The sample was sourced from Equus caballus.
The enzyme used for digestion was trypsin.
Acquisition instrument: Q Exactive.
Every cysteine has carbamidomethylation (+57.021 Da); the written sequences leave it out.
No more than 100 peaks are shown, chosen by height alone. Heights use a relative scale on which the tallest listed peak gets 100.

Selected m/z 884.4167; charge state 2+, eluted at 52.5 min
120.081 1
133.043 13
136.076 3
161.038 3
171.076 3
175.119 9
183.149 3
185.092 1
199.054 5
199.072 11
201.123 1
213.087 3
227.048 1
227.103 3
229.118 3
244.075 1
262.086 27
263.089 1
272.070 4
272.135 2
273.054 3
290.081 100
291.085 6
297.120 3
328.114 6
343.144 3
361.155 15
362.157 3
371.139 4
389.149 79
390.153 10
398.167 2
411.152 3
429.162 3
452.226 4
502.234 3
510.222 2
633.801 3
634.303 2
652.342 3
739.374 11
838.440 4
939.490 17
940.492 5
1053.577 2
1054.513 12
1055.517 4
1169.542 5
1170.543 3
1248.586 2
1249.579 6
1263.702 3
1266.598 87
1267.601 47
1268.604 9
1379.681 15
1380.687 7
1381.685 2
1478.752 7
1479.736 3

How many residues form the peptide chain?
15 residues.

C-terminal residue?
Residue: arginine (R).

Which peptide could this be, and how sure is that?
1) CEVLPDDTVSSLYNR (high, 99%)

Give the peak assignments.
b2	290.081
y11	1266.598
b3	389.149
y11 iso1	1267.601
a2	262.086
y8	939.490
a3	361.155
y12	1379.681
a1	133.043
y9	1054.513
y6	739.374
b3 iso1	390.153
y1	175.119
y11 iso2	1268.604
y12 iso1	1380.687
y13	1478.752
b2 iso1	291.085
PDD internal	328.114
y11-NH3	1249.579
y10	1169.542
y8 iso1	940.492
y9 iso1	1055.517
b3-H2O	371.139
y7	838.440
y3	452.226
b2-H2O	272.070
PD internal	213.087
immonium Y	136.076
PDDT internal	429.162
y5	652.342
a3 iso1	362.157
y11^2	633.801
b4	502.234
y10 iso1	1170.543
EV internal	229.118
y11-H2O	1248.586
y2-NH3	272.135
y12 iso2	1381.685
y11^2 iso1	634.303
a2 iso1	263.089
PD-CO internal	185.092
TV internal	201.123

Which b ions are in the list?
b2, b3 and b4.

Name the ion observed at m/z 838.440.
You are looking at y7 at m/z 838.440, which corresponds to the last 7 residues (VSSLYNR), charge 1+.

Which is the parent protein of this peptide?
10-formyltetrahydrofolate dehydrogenase (ALDH1L1, H9H007), residues 152 to 166.

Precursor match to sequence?
Compared with the calculated m/z (884.4145), the error amounts to +2.4 ppm.